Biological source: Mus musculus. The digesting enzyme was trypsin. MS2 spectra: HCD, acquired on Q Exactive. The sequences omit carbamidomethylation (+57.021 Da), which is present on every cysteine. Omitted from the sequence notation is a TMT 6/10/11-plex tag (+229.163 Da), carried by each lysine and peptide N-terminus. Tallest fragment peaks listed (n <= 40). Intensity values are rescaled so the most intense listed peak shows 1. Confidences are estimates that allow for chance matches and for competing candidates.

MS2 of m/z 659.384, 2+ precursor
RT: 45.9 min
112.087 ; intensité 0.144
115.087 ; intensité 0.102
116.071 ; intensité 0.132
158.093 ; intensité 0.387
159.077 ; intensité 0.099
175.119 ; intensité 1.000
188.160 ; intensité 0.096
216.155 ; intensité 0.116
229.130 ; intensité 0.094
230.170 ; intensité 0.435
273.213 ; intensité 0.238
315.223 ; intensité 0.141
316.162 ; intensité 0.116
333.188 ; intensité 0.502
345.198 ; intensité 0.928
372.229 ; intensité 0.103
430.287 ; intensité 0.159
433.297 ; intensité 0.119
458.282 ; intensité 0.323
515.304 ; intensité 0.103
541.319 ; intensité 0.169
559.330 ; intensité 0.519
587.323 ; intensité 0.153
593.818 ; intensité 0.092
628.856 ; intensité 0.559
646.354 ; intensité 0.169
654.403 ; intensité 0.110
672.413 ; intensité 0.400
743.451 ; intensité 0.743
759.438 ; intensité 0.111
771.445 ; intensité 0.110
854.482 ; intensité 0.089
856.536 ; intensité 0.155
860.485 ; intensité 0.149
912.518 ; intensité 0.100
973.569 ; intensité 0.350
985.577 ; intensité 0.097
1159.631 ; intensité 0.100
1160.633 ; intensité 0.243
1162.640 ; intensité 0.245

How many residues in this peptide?
A total of 10 residues.

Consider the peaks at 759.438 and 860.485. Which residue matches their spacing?
Gap: 101.047 | Match: threonine (T) | Residue mass: 101.048

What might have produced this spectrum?
DLTIAIESAR (almost certain)

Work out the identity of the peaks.
175.12 (y1), 333.19 (y3), 646.35 (y6), 759.44 (y7), 860.49 (y8), 973.57 (y9), 345.20 (b1), 458.28 (b2), 559.33 (b3), 672.41 (b4), 743.45 (b5), 856.54 (b6), 985.58 (b7), 158.09 (y1-NH3), 229.13 (y2-NH3), 316.16 (y3-NH3), 541.32 (b3-H2O), 654.40 (b4-H2O), 430.29 (a2), 159.08 (SA internal), 112.09 (imm R-NH3), 230.17 (intact tag)

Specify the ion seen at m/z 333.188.
The peak at m/z 333.188 is y3: the last 3 residues (SAR), charge 1+.

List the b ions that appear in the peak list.
b1, b2, b3, b4, b5, b6 and b7.